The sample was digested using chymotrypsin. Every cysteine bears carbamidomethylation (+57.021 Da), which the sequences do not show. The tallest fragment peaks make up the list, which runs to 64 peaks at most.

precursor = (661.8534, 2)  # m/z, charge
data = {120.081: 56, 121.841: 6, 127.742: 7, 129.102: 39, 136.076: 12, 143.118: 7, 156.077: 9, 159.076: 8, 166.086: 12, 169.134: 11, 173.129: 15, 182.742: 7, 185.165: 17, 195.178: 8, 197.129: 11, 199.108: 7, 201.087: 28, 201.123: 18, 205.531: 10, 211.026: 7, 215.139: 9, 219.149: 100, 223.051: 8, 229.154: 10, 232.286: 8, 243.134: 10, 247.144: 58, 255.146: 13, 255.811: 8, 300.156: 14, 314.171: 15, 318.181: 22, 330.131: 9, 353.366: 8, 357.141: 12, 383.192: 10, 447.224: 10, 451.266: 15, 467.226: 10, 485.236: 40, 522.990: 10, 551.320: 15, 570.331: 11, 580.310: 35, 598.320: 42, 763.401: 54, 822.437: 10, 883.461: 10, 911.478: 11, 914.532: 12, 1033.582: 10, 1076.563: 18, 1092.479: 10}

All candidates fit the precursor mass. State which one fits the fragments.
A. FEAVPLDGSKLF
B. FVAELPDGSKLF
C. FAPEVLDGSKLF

Which one? B, FVAELPDGSKLF. In terms of matched b and y ions, the counts are 3 for A, 7 for B and 2 for C.

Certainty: 99%
Identified fragments: immonium F 120.08 | y1+ 166.09 | a2+ 219.15 | b2+ 247.14 | int(VAE) 300.16 | int(AEL) 314.17 | b3+ 318.18 | int(PDGS) 357.14 | int(LPDG) 383.19 | b4+ 447.22 | int(PDGSK) 485.24 | y5+ 551.32 | int(PDGSKL) 598.32 | y7+ 763.40 | y10+ 1076.56